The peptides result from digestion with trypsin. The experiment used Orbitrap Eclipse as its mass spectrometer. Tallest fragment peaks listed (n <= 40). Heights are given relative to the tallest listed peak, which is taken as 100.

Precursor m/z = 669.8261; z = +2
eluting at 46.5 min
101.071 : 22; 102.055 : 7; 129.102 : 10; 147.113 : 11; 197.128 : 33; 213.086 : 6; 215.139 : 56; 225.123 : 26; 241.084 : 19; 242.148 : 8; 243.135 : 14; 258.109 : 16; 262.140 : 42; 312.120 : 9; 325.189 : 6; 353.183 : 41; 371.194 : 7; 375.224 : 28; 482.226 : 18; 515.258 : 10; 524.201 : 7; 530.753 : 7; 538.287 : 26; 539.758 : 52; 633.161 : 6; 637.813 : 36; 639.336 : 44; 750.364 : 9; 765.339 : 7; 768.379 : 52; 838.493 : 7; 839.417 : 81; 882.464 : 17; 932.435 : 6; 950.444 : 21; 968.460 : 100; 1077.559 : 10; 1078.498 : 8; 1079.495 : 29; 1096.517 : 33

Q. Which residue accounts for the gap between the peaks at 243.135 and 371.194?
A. The difference is 128.059, which corresponds to glutamine (Q), residue mass 128.059.

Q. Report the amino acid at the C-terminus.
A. Residue: lysine (K).

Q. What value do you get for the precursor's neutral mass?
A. 1337.638 Da = 2 × (m/z − 1.00728).

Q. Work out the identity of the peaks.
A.
101.071,Q immonium
102.055,a1
129.102,y1-H2O
147.113,y1
215.139,a2
225.123,b2-H2O
242.148,int(LQ)
243.135,b2
258.109,int(QE)
262.140,y2
353.183,b3-H2O
371.194,b3
375.224,y3
482.226,b4-H2O
538.287,y4
539.758,y9-H2O++
639.336,y5
750.364,y6-H2O
768.379,y6
839.417,y7
950.444,y8-H2O
968.460,y8
1078.498,y9-H2O
1079.495,y9-NH3
1096.517,y9

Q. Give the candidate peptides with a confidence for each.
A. ELQEAETYIDK, probability 99%